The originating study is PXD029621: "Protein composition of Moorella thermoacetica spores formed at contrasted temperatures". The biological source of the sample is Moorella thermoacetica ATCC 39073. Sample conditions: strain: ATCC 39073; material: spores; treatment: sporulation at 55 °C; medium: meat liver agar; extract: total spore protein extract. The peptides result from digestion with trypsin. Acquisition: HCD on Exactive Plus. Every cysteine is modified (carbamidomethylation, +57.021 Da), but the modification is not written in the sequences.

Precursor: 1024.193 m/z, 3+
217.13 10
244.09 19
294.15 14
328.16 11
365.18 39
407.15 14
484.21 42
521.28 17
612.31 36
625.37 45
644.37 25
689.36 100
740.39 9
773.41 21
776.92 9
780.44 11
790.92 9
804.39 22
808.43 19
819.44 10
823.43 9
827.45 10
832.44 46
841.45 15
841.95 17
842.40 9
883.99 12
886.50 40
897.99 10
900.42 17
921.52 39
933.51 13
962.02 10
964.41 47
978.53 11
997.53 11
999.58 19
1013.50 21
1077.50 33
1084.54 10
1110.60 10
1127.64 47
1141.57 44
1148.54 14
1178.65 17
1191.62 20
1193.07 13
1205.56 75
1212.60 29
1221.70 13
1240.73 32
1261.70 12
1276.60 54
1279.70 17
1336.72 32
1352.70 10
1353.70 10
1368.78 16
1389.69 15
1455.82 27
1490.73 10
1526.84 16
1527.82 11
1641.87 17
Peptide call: (pyro)-QRTDKPVIGSLTGPFTLAGALCDPAGVAM(ox)K, 0.99
Modifications: cyclisation to pyroglutamate on the N-terminus and oxidation on M29
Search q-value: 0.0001
Observed mass: 3069.557 Da
Fragment annotation:
217.13 10 n/a
244.09 19 n/a
294.15 14 y2+
328.16 11 n/a
365.18 39 y3+
407.15 14 n/a
484.21 42 b4+
521.28 17 y5+
612.31 36 b5+
625.37 45 y7-CH4SO+
644.37 25 n/a
689.36 100 y7+
740.39 9 n/a
773.41 21 n/a
776.92 9 n/a
780.44 11 a7+
790.92 9 b15++
804.39 22 y8+
808.43 19 b7+
819.44 10 n/a
823.43 9 n/a
827.45 10 n/a
832.44 46 b16-H2O++
841.45 15 b16++
841.95 17 b16++ iso1
842.40 9 n/a
883.99 12 n/a
886.50 40 n/a
897.99 10 b17++
900.42 17 y9-CH4SO+
921.52 39 b8+
933.51 13 b18++
962.02 10 b19++
964.41 47 y9+
978.53 11 b9+
997.53 11 b20++
999.58 19 n/a
1013.50 21 y10-CH4SO+
1077.50 33 y10+
1084.54 10 y11-CH4SO+
1110.60 10 n/a
1127.64 47 n/a
1141.57 44 y12-CH4SO+
1148.54 14 y11+
1178.65 17 b11+
1191.62 20 b23++
1193.07 13 n/a
1205.56 75 y12+
1212.60 29 y13-CH4SO+
1221.70 13 n/a
1240.73 32 n/a
1261.70 12 b12-H2O+
1276.60 54 y13+
1279.70 17 b12+
1336.72 32 b13+
1352.70 10 n/a
1353.70 10 b27++
1368.78 16 n/a
1389.69 15 y14+
1455.82 27 n/a
1490.73 10 y15+
1526.84 16 n/a
1527.82 11 n/a
1641.87 17 n/a